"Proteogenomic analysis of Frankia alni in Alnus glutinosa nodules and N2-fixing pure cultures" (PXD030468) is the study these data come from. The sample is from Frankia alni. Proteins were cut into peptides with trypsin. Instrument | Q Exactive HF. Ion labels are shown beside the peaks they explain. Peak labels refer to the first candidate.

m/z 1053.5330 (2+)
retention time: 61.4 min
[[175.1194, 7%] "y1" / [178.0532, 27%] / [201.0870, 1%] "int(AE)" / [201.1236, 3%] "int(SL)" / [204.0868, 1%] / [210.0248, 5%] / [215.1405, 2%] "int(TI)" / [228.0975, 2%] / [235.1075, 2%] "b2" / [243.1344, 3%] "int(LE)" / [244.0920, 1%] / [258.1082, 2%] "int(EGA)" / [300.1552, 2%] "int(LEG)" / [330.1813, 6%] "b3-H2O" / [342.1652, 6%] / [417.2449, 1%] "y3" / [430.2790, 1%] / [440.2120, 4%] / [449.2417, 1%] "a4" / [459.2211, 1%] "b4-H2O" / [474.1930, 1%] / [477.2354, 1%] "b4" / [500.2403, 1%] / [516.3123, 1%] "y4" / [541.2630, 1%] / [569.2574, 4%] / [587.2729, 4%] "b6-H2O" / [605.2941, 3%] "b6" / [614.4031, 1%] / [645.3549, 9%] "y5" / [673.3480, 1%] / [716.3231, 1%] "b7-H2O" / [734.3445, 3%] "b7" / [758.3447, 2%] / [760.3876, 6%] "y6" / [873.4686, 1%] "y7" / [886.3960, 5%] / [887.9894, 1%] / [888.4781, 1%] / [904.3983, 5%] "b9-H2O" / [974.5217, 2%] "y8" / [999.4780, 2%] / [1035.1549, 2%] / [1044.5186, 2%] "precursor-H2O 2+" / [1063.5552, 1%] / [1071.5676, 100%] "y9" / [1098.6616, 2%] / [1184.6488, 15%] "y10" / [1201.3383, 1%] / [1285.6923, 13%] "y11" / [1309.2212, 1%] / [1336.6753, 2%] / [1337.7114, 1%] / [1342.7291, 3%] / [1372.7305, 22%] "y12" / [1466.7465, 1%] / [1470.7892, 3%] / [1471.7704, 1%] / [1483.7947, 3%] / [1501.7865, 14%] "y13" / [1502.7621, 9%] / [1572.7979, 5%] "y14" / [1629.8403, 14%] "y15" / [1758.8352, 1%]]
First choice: FSLEGAESTIPTLDEVLER
Confidence in the match: 99%
Formula: C92H148N22O34; Monoisotopic mass: 2105.0528 Da; Matched intensity: 71%; Cleavages seen: 15 of 18; Source protein: 2-oxoglutarate dehydrogenase, E1 component (SucA) (sucA, Q0RD67); Measured neutral mass: 2105.051 Da; Order not shown by the fragments: F1-S2, L3-E4, L17-E18